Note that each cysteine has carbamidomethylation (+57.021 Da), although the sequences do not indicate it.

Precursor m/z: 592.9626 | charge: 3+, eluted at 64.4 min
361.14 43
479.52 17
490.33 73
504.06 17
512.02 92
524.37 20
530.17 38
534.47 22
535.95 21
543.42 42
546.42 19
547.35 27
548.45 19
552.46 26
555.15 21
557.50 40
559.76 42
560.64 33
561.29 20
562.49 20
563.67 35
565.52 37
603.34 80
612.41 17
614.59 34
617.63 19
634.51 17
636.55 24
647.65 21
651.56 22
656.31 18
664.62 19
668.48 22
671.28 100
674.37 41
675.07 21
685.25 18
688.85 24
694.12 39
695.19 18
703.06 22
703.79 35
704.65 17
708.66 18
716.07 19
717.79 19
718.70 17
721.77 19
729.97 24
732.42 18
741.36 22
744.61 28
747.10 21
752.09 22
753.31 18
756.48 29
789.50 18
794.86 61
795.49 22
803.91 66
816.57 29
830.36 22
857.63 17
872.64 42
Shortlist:
* AVTTDVSDLNSALEWR: confident, 99%
PTMs: none | Calculated mass: 1775.8690 Da | Share of listed intensity explained: 22% | Bonds covered: 5 of 15 | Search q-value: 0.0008 | Measured neutral mass: 1775.866 Da
Peak assignments: y2 at 361.14; y3 at 490.33; y4 at 603.34; y12 2+ at 703.06; y14 2+ at 803.91; b11-H2O 2+ or y9-H2O 2+ at 543.42; y9 2+ or b11 2+ at 552.46; b7-H2O or y5-H2O at 656.31; y5 or b7 at 674.37

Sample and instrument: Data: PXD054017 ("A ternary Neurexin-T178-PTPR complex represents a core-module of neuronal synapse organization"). Organisms in this study: Mus musculus and Rattus norvegicus. Protease: trypsin. Fragmentation type: CID. Fragment tolerance: 0.5 m/z.